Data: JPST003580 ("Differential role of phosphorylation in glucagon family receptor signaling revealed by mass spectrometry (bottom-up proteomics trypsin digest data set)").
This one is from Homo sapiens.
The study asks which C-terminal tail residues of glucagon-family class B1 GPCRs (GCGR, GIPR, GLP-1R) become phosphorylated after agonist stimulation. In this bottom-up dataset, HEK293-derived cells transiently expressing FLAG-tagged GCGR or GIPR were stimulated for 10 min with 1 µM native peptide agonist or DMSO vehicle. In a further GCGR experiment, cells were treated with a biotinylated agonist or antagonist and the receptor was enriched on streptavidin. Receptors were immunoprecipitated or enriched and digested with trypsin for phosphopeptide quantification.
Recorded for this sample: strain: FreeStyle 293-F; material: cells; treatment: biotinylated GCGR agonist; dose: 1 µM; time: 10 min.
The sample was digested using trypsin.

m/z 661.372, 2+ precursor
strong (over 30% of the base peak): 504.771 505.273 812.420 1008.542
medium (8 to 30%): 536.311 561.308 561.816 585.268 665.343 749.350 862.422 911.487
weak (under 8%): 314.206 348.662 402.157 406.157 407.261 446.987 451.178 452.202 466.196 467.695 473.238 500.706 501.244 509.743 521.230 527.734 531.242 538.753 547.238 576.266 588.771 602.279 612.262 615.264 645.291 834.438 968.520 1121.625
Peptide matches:
1. SLLPVFEEFLK - confident
PTMs: none | Intensity explained: 69% | Bond coverage: 7 of 10 | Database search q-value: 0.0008 | Source protein: Stalled ribosome sensor GCN1 (GCN1, Q92616) | Organism: Homo sapiens | Cleavage: one end was not made by the enzyme
Ion assignments:
- y3, 407.26
- y4, 536.31
- y5, 665.34
- y6, 812.42
- y7, 911.49
- y8, 1008.54
- y8 2+, 504.77
- y9, 1121.63
- y9 2+, 561.31
- b3, 314.21
- FEE internal, 406.16
- PVFE internal, 473.24
- PVFEE internal, 602.28
- PVFEEF internal, 749.35
- y8 2+ iso1, 505.27